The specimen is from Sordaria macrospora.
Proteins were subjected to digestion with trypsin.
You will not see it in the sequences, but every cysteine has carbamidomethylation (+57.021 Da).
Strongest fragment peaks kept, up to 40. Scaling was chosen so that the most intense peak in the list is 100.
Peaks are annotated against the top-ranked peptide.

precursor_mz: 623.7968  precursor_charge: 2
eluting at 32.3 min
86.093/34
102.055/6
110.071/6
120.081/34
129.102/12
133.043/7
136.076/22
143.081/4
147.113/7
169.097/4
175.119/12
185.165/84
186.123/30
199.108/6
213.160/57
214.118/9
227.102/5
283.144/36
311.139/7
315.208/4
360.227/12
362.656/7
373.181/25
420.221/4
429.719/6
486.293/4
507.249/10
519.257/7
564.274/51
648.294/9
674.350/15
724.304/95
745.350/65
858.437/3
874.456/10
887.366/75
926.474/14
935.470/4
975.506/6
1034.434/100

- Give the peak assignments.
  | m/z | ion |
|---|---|
| 175.119 | y1 |
| 420.221 | y4 |
| 507.249 | y5 |
| 564.274 | y6 |
| 724.304 | y7 |
| 362.656 | y7²⁺ |
| 887.366 | y8 |
| 1034.434 | y9 |
| 213.160 | b2 |
| 360.227 | b3 |
| 185.165 | a2 |
| 283.144 | internal FY-CO |
| 311.139 | internal FY |
| 120.081 | F immonium |
| 133.043 | C(cam) immonium |
| 136.076 | Y immonium |

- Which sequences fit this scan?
  VIFYCGSSTGR
Estimated confidence: near certain